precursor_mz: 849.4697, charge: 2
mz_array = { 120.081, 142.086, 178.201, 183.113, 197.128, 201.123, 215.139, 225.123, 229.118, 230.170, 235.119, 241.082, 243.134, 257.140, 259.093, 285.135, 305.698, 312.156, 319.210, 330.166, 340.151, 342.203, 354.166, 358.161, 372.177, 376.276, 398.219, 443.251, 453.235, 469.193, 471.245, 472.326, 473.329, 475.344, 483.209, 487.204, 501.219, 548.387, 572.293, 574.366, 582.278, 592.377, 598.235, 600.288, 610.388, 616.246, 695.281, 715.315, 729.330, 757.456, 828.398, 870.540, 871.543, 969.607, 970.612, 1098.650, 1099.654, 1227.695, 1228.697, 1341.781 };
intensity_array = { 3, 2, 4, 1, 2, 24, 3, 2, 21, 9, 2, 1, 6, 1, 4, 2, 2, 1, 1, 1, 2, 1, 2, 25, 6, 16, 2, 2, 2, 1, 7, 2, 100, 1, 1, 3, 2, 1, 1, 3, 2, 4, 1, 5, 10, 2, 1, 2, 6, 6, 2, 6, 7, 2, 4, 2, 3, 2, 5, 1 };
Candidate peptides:
- DLEIEEVLFHPK[+229.1629] 99%
Elemental formula: C76[13C]4H125N16[15N]O23 | Monoisotopic mass: 1696.9239 Da | Error: +0.6 ppm | Matched intensity: 85% | Bonds covered: 10 of 11 | Observed mass: 1696.925 Da
Fragment assignments:
376.276 → y1
473.329 → y2
610.388 → y3
757.456 → y4
870.540 → y5
969.607 → y6
1098.650 → y7
1227.695 → y8
229.118 → b2
358.161 → b3
471.245 → b4
600.288 → b5
729.330 → b6
828.398 → b7
592.377 → y3-H2O
340.151 → b3-H2O
453.235 → b4-H2O
582.278 → b5-H2O
201.123 → a2
330.166 → a3
443.251 → a4
572.293 → a5
215.139 → LE-CO internal
225.123 → LE-H2O internal
235.119 → HP internal
241.082 → EE-H2O internal
243.134 → LE internal
257.140 → FH-CO internal
259.093 → EE internal
285.135 → FH internal
342.203 → EVL internal
354.166 → EIE-H2O internal
372.177 → EIE internal
398.219 → LFH internal
501.219 → EIEE internal
120.081 → immonium F
230.170 → cleaved tag

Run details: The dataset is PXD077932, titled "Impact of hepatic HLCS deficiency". The sample was prepared from Mus musculus. Sample details: run type: fraction series; material: liver; genotype: Hlcs floxed; time: 24 h fasted; tmt mix: eGFP-injected control and iCre-injected Hlcs liver knockout; fraction: 18. Protein cleavage by trypsin. Fragmentation by HCD; spectra measured on Orbitrap Fusion Lumos.